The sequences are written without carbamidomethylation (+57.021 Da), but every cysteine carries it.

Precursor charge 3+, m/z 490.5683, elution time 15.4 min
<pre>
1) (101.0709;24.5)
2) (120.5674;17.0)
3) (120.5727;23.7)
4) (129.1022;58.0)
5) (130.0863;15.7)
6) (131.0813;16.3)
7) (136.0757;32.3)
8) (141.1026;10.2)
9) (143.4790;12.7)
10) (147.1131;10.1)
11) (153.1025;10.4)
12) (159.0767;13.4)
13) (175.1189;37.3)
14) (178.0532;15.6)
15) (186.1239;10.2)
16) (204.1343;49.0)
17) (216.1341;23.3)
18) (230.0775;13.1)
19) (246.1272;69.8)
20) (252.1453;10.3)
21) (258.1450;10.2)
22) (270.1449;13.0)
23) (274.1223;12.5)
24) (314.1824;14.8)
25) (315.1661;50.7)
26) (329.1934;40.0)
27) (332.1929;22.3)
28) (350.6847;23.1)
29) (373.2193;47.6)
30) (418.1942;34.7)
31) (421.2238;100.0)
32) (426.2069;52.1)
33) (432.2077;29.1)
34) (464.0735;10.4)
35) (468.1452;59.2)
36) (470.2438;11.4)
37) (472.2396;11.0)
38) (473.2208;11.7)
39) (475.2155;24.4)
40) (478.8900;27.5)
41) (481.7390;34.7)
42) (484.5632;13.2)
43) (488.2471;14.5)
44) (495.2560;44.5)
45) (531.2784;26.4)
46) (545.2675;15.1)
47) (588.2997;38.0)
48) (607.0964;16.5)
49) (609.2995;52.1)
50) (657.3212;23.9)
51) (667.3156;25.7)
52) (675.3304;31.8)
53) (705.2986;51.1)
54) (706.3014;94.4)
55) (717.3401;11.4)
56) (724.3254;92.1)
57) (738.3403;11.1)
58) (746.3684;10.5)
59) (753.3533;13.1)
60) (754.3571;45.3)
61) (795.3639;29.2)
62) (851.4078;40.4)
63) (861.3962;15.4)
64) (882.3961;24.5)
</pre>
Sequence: not identified
Observed mass: 1468.683 Da

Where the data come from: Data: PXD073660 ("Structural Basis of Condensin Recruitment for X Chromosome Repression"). Biological source: Caenorhabditis elegans. Recorded for this sample: treatment: BS3 cross-linking; dose: 0.5 mM BS3; extract: in-gel trypsin digest of cross-linked bands. The proteins underwent trypsin digestion. Note that the instrument was Orbitrap Ascend.